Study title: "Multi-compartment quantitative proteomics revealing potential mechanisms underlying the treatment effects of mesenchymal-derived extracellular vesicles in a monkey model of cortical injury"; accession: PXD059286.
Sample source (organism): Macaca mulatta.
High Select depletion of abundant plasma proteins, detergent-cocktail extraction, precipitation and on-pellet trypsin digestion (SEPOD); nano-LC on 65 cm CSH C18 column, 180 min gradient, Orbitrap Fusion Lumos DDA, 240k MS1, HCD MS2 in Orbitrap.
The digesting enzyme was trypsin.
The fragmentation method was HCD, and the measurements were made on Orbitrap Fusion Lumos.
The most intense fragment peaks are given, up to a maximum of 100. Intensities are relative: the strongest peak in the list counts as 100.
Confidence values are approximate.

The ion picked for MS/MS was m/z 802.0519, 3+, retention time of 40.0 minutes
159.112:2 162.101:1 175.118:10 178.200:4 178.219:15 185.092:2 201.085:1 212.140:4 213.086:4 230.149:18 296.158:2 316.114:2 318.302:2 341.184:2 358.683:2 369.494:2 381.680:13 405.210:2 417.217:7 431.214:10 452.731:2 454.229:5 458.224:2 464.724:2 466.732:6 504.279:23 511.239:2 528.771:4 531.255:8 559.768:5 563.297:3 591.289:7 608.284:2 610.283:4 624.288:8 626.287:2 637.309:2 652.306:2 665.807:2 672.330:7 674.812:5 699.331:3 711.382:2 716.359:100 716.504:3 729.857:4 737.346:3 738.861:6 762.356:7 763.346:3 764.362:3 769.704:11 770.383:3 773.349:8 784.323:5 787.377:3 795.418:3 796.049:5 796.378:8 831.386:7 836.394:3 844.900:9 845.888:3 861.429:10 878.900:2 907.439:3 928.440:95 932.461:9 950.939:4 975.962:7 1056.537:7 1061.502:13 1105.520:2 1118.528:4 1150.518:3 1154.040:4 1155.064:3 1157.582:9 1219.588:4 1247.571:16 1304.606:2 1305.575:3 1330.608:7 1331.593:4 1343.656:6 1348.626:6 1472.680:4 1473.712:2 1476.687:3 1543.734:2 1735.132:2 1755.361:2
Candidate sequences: none found